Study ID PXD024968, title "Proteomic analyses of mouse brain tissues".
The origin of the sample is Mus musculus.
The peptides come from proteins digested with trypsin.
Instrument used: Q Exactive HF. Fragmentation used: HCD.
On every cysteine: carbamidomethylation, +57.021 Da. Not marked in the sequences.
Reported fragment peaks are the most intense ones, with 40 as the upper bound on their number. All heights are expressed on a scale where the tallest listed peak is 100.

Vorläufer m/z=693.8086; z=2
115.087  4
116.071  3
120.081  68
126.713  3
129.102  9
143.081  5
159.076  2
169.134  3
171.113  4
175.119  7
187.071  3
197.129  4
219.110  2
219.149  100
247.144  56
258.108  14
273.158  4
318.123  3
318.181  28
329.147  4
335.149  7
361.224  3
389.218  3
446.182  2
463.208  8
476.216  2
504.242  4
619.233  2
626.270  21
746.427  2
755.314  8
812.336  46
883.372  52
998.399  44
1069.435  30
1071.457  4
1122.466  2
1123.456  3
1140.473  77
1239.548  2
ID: FVAADAGEYQCR
Confidence: 0.99
Chemical formula: C59H87N17O20S
Calculated monoisotopic mass: 1385.6034 Da
Matched intensity: 94%
Bond coverage: 11 of 11
Source protein: Titin (Ttn, A2ASS6)
Residues: 5343-5354
Measured neutral mass: 1385.603 Da
Residues whose order the peaks leave open: none
Matched peaks:
internal AA-CO: 115.087
immonium F: 120.081
internal AA: 143.081
internal AD-CO: 159.076
internal VA: 171.113
y1: 175.119
internal AD: 187.071
a2: 219.149
b2: 247.144
internal AAD: 258.108
y2-NH3: 318.123
b3: 318.181
internal AADA: 329.147
y2: 335.149
a4: 361.224
b4: 389.218
y3-NH3: 446.182
y3: 463.208
b5: 504.242
y4: 626.270
y5: 755.314
y6: 812.336
y7: 883.372
y8: 998.399
y9: 1069.435
y10-H2O: 1122.466
y10-NH3: 1123.456
y10: 1140.473
y11: 1239.548